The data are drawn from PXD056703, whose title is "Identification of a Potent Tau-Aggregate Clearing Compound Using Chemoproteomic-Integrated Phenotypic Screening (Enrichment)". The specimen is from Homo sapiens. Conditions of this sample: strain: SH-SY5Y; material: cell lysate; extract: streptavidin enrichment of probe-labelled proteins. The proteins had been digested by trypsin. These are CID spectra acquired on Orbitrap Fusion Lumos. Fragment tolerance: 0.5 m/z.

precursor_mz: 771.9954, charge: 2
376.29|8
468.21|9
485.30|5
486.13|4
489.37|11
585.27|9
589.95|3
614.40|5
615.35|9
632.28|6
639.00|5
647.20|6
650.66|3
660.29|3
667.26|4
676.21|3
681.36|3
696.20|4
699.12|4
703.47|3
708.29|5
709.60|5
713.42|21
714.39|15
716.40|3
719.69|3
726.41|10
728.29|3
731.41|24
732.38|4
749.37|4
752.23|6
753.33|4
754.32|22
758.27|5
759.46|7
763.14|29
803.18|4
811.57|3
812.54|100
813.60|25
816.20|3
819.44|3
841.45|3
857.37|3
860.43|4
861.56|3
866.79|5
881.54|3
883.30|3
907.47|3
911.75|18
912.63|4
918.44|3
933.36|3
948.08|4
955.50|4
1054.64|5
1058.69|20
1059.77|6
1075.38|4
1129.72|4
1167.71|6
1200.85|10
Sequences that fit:
- QTLAAFVPLLLK(+229.16) (very high, 99%)
PTMs: a TMT 6/10/11-plex tag on K12
Molecular formula: C72[13C]4H128N15[15N]O17
Calculated mass: 1541.9748 Da
Error: +0.9 ppm
Explained intensity: 62%
Backbone bonds with an ion: 7 of 11
Protein: Condensin complex subunit 1 (NCAPD2, Q15021)
Species: Homo sapiens
Order not fixed by the main ion series: Q1-L3, P8-L10
Fragment annotation: 376.29 y1 | 489.37 y2 | 812.54 y5 | 911.75 y6 | 1058.69 y7 | 1129.72 y8 | 1200.85 y9 | 485.30 b5 | 632.28 b6 | 731.41 b7 | 1054.64 b10 | 1167.71 b11 | 468.21 b5-NH3 | 614.40 b6-H2O | 615.35 b6-NH3 | 713.42 b7-H2O | 763.14 prec-H2O^2+ | 732.38 b7 isotope | 813.60 y5 isotope | 912.63 y6 isotope | 1059.77 y7 isotope